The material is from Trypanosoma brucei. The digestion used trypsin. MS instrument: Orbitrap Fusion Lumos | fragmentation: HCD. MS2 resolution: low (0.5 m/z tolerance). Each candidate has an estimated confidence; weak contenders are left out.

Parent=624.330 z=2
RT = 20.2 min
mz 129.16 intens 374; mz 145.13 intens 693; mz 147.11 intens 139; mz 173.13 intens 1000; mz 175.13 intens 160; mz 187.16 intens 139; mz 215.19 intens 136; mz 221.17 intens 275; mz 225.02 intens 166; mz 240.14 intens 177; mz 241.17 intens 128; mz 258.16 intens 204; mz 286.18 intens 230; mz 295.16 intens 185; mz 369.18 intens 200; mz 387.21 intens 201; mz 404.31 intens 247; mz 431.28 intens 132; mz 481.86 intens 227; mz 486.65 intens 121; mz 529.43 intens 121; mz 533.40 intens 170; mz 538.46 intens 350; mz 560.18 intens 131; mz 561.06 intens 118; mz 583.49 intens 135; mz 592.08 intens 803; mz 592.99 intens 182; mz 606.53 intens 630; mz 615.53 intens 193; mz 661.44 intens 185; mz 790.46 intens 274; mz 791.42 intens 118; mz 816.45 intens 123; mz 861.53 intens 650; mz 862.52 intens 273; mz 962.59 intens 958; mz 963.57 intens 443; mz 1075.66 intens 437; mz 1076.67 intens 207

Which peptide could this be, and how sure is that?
{"TALTAEQEKEK": 0.99}

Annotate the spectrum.
147.11 [y1], 404.31 [y3], 533.40 [y4], 661.44 [y5], 790.46 [y6], 861.53 [y7], 431.28 [y7++], 962.59 [y8], 481.86 [y8++], 1075.66 [y9], 538.46 [y9++], 173.13 [b2], 286.18 [b3], 387.21 [b4], 129.16 [y1-H2O], 529.43 [y9-H2O++], 369.18 [b4-H2O], 145.13 [a2], 816.45 [a8], 258.16 [a3 or y2-H2O], 615.53 [parent-H2O++], 791.42 [y6 M+1], 862.52 [y7 M+1], 963.57 [y8 M+1], 1076.67 [y9 M+1]